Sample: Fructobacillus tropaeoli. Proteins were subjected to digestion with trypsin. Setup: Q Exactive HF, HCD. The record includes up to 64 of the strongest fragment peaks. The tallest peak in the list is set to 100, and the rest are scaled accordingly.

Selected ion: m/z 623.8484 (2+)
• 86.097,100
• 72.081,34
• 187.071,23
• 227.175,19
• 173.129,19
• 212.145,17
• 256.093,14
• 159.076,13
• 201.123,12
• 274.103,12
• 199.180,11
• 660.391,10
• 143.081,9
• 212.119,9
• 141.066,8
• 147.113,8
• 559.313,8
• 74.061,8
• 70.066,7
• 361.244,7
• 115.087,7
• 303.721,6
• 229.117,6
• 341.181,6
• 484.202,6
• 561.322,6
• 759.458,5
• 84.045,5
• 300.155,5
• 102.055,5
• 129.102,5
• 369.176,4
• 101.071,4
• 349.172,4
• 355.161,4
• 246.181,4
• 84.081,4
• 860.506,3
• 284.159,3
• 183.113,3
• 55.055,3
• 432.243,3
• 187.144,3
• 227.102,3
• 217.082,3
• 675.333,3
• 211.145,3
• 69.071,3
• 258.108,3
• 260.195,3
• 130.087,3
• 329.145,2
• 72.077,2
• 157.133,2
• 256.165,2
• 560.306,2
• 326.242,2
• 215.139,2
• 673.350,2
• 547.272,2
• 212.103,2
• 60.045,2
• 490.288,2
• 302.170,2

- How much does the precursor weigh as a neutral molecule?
  Applying (m/z − 1.00728) × 2 yields 1245.682 Da.

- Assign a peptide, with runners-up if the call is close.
  GESITVVAETIK
Certainty: very high

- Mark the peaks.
  86.097 is immonium L/I, 72.081 is immonium V, 187.071 is b2, 173.129 is int SI-28, 256.093 is b3-18, 159.076 is a2, 201.123 is int SI, 274.103 is b3, 660.391 is y6, 147.113 is y1, 74.061 is immonium T, 361.244 is y3, 561.322 is y5, 759.458 is y7, 84.045 is immonium E-18, 300.155 is int VAE, 102.055 is immonium E, 129.102 is y1-18, 369.176 is b4-18, 84.081 is immonium K-17, 860.506 is y8, 284.159 is int SIT-18, 183.113 is int SI-18, 187.144 is int IT-28, 217.082 is int ES, 260.195 is y2, 130.087 is y1-17, 215.139 is int IT, 60.045 is immonium S, 490.288 is y4, 302.170 is int SIT
Likely interfering peptide: ILVPEQEVSTVQDGEVK (3+, m/z 624.00): 227.175 is b2, 246.181 is y2, 326.242 is b3, 432.243 is y4, 547.272 is y5, 675.333 is y6